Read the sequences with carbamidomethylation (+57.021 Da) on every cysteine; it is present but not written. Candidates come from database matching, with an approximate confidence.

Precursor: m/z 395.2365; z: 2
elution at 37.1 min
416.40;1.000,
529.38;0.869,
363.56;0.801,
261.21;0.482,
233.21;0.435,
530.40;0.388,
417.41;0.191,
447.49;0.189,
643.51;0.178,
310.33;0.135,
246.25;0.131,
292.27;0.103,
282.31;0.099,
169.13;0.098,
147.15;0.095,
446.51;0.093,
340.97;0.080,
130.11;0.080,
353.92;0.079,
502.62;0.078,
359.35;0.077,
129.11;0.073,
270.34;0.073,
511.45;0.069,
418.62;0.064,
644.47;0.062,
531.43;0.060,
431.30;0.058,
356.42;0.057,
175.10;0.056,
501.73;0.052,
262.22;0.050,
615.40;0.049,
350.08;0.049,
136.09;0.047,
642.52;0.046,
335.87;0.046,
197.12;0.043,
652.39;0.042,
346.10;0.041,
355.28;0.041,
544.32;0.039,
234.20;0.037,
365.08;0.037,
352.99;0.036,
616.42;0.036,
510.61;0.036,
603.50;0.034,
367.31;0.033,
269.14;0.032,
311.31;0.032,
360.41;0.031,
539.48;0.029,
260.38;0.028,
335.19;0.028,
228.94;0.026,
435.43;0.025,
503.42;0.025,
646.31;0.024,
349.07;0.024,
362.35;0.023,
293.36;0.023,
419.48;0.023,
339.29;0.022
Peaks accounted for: y1 175.10; a2 233.21; y2 246.25; b2 261.21; y3 359.35; y4 416.40; y4 M+1 417.41; b4 431.30; y5 529.38; y5 M+1 530.40; b5 544.32; b6 615.40; y6 642.52
Peptide: M[Oxidation]LIGLAR, probability 0.99
Modified residues: oxidation on M1
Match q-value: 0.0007
Neutral mass: 788.458 Da
Order not shown by the fragments: none

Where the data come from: In terms of species, the sample is from Sus scrofa domesticus. The sample: strain: Pietrain; material: ejaculated spermatozoa; health: mature fertile; fraction: gel band 3; extract: SDS extraction, SDS-PAGE in-gel tryptic digest. Proteolytic enzyme: trypsin. Recorded with CID fragmentation (instrument: LTQ Orbitrap Velos). Expect fragment mass errors of up to 0.5 m/z.